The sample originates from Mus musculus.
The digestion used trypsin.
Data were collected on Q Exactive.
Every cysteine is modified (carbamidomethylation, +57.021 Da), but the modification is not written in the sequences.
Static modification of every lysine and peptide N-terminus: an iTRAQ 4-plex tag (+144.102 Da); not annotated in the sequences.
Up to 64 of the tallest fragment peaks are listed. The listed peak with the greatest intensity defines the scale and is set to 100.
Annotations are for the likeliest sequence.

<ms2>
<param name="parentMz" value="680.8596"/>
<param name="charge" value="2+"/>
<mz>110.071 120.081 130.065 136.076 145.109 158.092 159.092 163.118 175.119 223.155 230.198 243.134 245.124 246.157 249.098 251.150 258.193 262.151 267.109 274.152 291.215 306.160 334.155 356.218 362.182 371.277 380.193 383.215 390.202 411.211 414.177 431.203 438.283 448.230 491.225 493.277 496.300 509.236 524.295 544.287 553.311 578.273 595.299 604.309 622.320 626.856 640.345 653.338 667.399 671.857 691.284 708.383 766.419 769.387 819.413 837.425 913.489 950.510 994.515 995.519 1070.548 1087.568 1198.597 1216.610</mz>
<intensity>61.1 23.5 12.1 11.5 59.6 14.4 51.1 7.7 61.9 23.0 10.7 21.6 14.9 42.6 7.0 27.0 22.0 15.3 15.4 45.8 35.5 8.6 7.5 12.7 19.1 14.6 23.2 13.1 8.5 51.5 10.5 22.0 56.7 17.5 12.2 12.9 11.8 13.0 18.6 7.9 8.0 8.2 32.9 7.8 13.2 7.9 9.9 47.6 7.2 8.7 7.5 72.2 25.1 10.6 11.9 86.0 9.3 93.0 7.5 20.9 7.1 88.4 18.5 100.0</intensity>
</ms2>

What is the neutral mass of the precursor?
Subtract 1.00728 from the m/z and multiply the result by 2: 1359.705 Da.

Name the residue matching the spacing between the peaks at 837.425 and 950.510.
The observed gap, 113.085, agrees with the residue mass of leucine or isoleucine (L/I), 113.084.

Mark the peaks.
175.119	y1+
262.151	y2+
448.230	y3+
595.299	y4+
708.383	y5+
837.425	y6+
950.510	y7+
1087.568	y8+
544.287	y8++
274.152	b1+
411.211	b2+
524.295	b3+
653.338	b4+
766.419	b5+
913.489	b6+
158.092	y1-NH3+
245.124	y2-NH3+
431.203	y3-NH3+
578.273	y4-NH3+
819.413	y6-H2O+
1070.548	y8-NH3+
246.157	a1+
383.215	a2+
496.300	a3+
671.857	prec-H2O++
223.155	internal-HL-CO
243.134	internal-LE
251.150	internal-HL
306.160	internal-FW-CO
334.155	internal-FW
356.218	internal-LEL
362.182	internal-HLE-H2O
380.193	internal-HLE
390.202	internal-ELF
493.277	internal-HLEL
110.071	immonium H
120.081	immonium F
159.092	immonium W
145.109	cleaved tag

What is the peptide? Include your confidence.
1. EHLELFWSR, probability 0.99

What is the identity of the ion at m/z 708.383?
The peak at m/z 708.383 is y5+: the last 5 residues (LFWSR), charge 1+.

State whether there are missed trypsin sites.
No missed cleavages.

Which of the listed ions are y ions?
y1, y2, y3, y4, y5, y6, y7 and y8.